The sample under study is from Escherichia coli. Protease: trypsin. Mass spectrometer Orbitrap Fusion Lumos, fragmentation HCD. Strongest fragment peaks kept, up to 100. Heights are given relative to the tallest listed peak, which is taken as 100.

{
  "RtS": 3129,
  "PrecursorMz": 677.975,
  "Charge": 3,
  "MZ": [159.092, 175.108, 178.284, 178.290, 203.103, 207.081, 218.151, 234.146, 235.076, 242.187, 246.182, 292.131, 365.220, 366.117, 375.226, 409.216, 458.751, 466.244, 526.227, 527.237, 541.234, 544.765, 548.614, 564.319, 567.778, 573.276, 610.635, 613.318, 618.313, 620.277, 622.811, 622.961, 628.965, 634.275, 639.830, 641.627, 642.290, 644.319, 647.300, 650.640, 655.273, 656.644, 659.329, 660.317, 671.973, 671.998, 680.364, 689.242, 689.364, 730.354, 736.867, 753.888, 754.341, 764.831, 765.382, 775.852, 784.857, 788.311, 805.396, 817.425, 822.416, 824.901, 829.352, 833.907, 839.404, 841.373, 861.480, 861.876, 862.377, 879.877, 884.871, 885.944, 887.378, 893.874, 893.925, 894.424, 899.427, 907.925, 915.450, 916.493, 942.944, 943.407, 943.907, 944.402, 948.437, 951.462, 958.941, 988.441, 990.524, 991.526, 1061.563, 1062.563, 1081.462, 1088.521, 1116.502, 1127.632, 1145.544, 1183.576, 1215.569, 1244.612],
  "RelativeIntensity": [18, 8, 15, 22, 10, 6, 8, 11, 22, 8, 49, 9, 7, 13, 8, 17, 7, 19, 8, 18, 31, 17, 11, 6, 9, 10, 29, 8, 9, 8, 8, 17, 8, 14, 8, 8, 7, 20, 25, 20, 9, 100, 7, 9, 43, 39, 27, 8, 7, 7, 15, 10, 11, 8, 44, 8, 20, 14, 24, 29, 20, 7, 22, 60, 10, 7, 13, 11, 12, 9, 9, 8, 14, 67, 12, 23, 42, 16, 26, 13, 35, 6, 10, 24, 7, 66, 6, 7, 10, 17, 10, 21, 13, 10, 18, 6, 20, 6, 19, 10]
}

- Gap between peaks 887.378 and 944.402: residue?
  The separation is 57.024, consistent with glycine (G) at residue mass 57.021.

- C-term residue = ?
  It is lysine (K).

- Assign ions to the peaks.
  246.18: y2; 375.23: y3; 618.31: y5; 765.38: y6; 951.46: y7; 1088.52: y8; 544.77: y8^2+; 1145.54: y9; 573.28: y9^2+; 1244.61: y10; 622.81: y10^2+; 736.87: y12^2+; 805.40: y13^2+; 833.91: y14^2+; 899.43: y15^2+; 942.94: y16^2+; 628.97: y16^3+; 235.08: b2; 366.12: b3; 689.24: b6; 788.31: b7; 887.38: b8; 944.40: b9; 1081.46: b10; 541.23: b10^2+; 634.28: b11^2+; 764.83: b13^2+; 829.35: b14^2+; 893.87: b15^2+; 943.41: b16^2+; 824.90: y14-H2O^2+; 884.87: b15-H2O^2+; 207.08: a2; 656.64: prec-CH4SO^3+; 671.97: prec-H2O^3+; 159.09: immonium W; 943.91: b16^2+ 13C

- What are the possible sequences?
  M[+15.9949]SMGHEVVGHWFNEEVK (near certain, 99%)